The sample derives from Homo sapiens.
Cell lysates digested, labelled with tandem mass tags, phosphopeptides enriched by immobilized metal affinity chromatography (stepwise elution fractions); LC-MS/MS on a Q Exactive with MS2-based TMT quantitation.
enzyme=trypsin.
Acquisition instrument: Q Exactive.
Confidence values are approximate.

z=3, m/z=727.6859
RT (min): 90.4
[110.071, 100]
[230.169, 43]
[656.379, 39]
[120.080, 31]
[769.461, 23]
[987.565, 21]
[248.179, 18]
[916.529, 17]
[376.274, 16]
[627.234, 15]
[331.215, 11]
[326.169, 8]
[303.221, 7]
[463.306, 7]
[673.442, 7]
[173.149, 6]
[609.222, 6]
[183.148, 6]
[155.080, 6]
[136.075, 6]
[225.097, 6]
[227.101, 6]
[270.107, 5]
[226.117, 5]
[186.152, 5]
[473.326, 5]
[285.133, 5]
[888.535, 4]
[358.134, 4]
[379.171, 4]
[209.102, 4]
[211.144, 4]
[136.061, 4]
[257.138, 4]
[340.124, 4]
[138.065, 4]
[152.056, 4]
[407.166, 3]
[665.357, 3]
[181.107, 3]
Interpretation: (+229.16)-TPLDLFAHFGPEPGDHSD, 0.90
Elemental formula: C96[13C]4H142N23[15N]O31; Error: -0.9 ppm; Intensity explained: 81%; From protein: Zinc finger protein 687 (ZNF687, Q8N1G0); Protein positions: 158-175; Neutral mass: 2180.036 Da; Specificity: one end was not made by the enzyme
Interpreted peaks:
- imm H, 110.071
- tag ion, 230.169
- b4+, 656.379
- imm F, 120.080
- b5+, 769.461
- b7+, 987.565
- b6+, 916.529
- y6+, 627.234
- b1+, 331.215
- int(PLD), 326.169
- a1+, 303.221
- y6-H2O+, 609.222
- int(PL-CO), 183.148
- int(GP), 155.080
- int(HS), 225.097
- int(PE), 227.101
- int(PGD), 270.107
- int(HF), 285.133
- a6+, 888.535
- y3+, 358.134
- int(AH), 209.102
- int(PL), 211.144
- int(HF-CO), 257.138
- y3-H2O+, 340.124
- int(PGDH), 407.166
- int(AH-CO), 181.107